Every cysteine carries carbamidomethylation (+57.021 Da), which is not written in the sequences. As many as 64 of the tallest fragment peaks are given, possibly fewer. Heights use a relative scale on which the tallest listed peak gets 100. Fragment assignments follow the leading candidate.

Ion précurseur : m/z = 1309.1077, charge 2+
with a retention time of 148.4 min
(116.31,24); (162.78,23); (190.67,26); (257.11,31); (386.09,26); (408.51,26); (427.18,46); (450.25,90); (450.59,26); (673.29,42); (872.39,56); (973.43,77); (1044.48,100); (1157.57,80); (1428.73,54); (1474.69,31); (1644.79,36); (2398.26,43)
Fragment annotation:
1044.48 → y10
450.25 → y4
1157.57 → y11
973.43 → b8
872.39 → y8
1428.73 → y14
427.18 → b4-H2O
1644.79 → b15
257.11 → b2
First choice: (ac)-DVTSLDWNSEGTLLATGSYDGFAR
Assignment confidence: 0.30
Alternative assignments: none close

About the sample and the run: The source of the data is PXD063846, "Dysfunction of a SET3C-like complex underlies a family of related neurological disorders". The sample was prepared from Mus musculus. Digestion enzyme: trypsin. MS2 fragmentation method: HCD.